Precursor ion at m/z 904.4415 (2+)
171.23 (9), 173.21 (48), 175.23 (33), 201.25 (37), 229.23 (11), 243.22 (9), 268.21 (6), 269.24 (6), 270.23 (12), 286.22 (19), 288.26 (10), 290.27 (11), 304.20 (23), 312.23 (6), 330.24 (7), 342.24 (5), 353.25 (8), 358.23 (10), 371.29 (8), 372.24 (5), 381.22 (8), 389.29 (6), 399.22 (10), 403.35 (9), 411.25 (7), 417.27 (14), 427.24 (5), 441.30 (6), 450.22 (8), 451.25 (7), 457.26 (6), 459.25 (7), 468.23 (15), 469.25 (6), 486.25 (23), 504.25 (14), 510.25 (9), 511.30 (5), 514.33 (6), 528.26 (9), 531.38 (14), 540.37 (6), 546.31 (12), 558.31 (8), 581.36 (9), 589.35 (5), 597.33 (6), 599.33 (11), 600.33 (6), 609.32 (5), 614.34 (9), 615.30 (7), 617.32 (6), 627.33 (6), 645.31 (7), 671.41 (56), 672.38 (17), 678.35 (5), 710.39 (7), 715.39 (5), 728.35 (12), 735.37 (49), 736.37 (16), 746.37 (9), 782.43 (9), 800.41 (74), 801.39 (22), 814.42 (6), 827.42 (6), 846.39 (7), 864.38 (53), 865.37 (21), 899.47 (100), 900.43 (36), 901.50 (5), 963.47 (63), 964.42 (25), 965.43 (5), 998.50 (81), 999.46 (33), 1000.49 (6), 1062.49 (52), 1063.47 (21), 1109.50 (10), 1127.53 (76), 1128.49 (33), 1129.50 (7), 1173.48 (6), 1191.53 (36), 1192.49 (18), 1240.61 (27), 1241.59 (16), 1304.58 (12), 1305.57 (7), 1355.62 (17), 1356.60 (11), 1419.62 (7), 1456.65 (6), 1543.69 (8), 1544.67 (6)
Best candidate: SLSTDLEVVEGM[Oxidation]QIDR
Conf.: 99%
Theoretical neutral mass: 1806.8669 Da; Mass error: +0.8 ppm; Matched intensity: 41%; Backbone bonds with an ion: 14 of 15; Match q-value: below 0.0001; Protein: Chaperonin GroEL 1 (groEL1, Q119S1); Protein's organism: Trichodesmium erythraeum; Measured neutral mass: 1806.868 Da
Assignments: 173.21 [a2], 175.23 [y1], 201.25 [b2], 270.23 [b3-H2O], 288.26 [b3], 290.27 [y2], 371.29 [b4-H2O], 389.29 [b4], 403.35 [y3], 486.25 [b5-H2O], 504.25 [b5], 514.33 [y4-NH3], 531.38 [y4], 589.35 [a6], 599.33 [b6-H2O], 617.32 [b6], 678.35 [y5], 710.39 [y12++], 728.35 [b7-H2O], 735.37 [y6], 736.37 [y6 M+1], 746.37 [b7], 827.42 [b8-H2O], 846.39 [y7-H2O], 864.38 [y7], 865.37 [y7 M+1], 963.47 [y8], 964.42 [y8 M+1], 1062.49 [y9], 1063.47 [y9 M+1], 1173.48 [y10-H2O], 1191.53 [y10], 1192.49 [y10 M+1], 1304.58 [y11], 1305.57 [y11 M+1], 1419.62 [y12]

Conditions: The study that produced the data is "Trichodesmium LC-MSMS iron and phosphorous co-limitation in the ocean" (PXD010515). The analysed material came from Trichodesmium erythraeum IMS101. Proteins extracted, embedded in polyacrylamide tube gel, reduced, alkylated, trypsin digested, peptides extracted; label-free LC-MS/MS on Orbitrap Fusion. Recorded for this sample: strain: IMS101. The enzyme used for digestion was trypsin. Instrument used: Orbitrap Fusion. Fragment masses are of low resolution, good to about 0.5 m/z.